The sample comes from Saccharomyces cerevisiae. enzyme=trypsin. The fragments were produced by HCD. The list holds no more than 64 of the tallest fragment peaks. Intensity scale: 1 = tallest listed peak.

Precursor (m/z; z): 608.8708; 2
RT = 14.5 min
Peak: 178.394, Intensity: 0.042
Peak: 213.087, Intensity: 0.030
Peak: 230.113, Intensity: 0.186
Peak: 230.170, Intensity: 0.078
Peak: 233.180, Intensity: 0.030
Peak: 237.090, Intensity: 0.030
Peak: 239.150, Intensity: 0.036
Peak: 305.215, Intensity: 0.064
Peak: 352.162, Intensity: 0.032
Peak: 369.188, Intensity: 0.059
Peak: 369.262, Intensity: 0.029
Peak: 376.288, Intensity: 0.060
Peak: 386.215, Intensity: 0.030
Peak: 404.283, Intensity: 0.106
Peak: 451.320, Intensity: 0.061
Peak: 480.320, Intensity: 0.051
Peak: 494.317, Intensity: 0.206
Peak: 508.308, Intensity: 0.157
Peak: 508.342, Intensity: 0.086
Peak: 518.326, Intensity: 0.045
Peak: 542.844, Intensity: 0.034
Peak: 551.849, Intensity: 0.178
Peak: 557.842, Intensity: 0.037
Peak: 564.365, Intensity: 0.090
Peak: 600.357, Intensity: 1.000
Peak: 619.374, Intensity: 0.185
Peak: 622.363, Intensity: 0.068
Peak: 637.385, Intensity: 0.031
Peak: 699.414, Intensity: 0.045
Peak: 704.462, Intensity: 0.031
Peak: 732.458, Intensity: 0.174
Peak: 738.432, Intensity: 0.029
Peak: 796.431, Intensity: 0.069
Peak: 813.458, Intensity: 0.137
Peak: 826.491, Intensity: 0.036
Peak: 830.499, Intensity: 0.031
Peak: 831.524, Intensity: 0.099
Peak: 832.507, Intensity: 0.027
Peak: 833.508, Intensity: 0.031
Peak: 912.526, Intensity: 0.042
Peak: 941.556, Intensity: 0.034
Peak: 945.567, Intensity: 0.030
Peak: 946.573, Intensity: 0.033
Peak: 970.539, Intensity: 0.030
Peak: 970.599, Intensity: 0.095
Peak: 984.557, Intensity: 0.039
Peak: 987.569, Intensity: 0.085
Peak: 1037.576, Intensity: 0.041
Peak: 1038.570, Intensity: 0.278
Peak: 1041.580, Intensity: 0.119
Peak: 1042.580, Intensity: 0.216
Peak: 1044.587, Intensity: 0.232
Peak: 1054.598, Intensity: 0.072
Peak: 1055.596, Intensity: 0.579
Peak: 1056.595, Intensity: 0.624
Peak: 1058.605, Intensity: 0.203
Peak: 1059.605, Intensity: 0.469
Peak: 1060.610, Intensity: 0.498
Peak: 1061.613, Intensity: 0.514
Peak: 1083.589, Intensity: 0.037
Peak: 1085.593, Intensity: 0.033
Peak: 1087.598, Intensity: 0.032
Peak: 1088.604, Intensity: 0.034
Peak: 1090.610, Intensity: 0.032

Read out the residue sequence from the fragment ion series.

A precursor at m/z 608.8708 with charge 2+ means a neutral mass of 1215.727 Da.

y-ion ladder, read starting at the C-terminus, from H2O plus a proton (19.018):
y2 230.113: +211.095 = a gap (could be N + P, in either order)
y3 386.215: +156.102 = R
y? 699.414: +313.199 = a gap, not read here
y? 813.458: +114.044 = N
Interval from the last y ion to the full peptide (MH+): 403.28 = V with the terminal +304.21

b ladder (N-terminus first), start = proton (1.007):
b1 404.283: +403.276 = V with the terminal +304.21
b2 518.326: +114.043 = N
b3 619.374: +101.048 = T
b4 732.458: +113.084 = L/I
b5 831.524: +99.066 = V
Beyond the last b ion, up to the whole peptide (MH+, less water): 367.20 = a gap, not read here

Result: [TMTpro]-VNTLVR{211.095}, incomplete where a mass is shown. Mass does not tell L from I, so L stands for either.

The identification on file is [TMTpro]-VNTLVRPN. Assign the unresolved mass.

211.095: PN, 211.096 by calculation
Whole peptide: calculated 1215.726 Da, measured 1215.727.

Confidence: firm, 99%
Fragment assignments:
parent-NH3 2+: 600.357
b6 2+: 494.317
y2: 230.113
b3: 619.374
b4: 732.458
y7: 813.458
b1: 404.283
b5: 831.524
b6-NH3: 970.599
y7-NH3: 796.431
whole tag: 305.215
a1: 376.288
y3-NH3: 369.188
y6: 699.414
b2: 518.326
b7 2+: 542.844
a4: 704.462
y2-NH3: 213.087
y3: 386.215
internal-LVR: 369.262